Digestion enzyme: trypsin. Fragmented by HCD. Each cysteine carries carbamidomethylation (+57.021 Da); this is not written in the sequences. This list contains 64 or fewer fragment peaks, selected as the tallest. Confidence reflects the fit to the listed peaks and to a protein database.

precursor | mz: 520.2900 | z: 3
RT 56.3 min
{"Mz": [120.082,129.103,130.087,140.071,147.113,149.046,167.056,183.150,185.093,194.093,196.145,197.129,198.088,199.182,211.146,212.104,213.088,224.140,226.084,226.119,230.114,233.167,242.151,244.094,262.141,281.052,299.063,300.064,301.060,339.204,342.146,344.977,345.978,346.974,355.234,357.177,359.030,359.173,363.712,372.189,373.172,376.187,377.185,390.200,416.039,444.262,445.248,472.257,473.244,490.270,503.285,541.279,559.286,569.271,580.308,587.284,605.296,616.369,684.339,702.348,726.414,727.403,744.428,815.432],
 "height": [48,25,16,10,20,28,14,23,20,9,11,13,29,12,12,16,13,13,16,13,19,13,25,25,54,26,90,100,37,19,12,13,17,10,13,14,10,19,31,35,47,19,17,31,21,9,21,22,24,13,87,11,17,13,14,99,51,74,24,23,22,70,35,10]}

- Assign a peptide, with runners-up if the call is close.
  QTFIDPLQLLQDK
How sure: secure

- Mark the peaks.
  F immonium at 120.082 | y1-H2O at 129.103 | y1-NH3 at 130.087 | y1 at 147.113 | internal PL-CO at 183.150 | internal PL at 211.146 | b2-H2O at 212.104 | b2-NH3 at 213.088 | b2 at 230.114 | internal LQ at 242.151 | internal QD at 244.094 | y2 at 262.141 | internal PLQ at 339.204 | internal LQL at 355.234 | internal LQD at 357.177 | b3-H2O at 359.173 | y6-H2O++ at 363.712 | y3-H2O at 372.189 | y3-NH3 at 373.172 | internal FID at 376.187 | b3 at 377.185 | y3 at 390.200 | b4-H2O at 472.257 | b4-NH3 at 473.244 | b4 at 490.270 | y4 at 503.285 | b5-H2O at 587.284 | b5 at 605.296 | y5 at 616.369 | b6-H2O at 684.339 | b6 at 702.348 | y6-H2O at 726.414 | y6-NH3 at 727.403 | y6 at 744.428 | b7 at 815.432

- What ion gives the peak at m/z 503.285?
  At m/z 503.285: y4, corresponding to the last 4 residues (LQDK), charge 1+.

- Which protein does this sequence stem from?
  Endophilin-A3 (SH3GL3, Q99963), residues 137 to 149.

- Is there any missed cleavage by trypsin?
  Count: 0.

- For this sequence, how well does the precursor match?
  The deviation from the calculated m/z of 520.2874 is +5.1 ppm.